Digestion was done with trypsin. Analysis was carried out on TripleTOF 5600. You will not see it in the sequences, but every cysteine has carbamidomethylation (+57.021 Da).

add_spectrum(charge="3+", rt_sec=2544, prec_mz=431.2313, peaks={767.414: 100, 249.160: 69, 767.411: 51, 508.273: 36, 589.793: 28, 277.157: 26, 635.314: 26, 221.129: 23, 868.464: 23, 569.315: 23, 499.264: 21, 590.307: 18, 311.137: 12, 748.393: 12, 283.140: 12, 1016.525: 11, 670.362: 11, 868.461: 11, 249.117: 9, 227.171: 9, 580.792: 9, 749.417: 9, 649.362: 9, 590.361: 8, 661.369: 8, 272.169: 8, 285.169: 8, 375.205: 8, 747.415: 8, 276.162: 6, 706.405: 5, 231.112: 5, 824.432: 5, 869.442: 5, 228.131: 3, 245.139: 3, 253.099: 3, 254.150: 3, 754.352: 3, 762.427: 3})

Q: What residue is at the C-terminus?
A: R (arginine).

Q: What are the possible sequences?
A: IYFTPTHSGLR (prob. 99%)

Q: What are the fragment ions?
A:
  569.32 y5
  670.36 y6
  767.41 y7
  868.46 y8
  508.27 y9²⁺
  277.16 b2
  375.21 y7-H2O²⁺
  499.26 y9-H2O²⁺
  580.79 y10-H2O²⁺
  249.16 a2
  311.14 YF internal

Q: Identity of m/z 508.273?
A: What appears at m/z 508.273 is y9²⁺, namely the last 9 residues (FTPTHSGLR), charge 2+.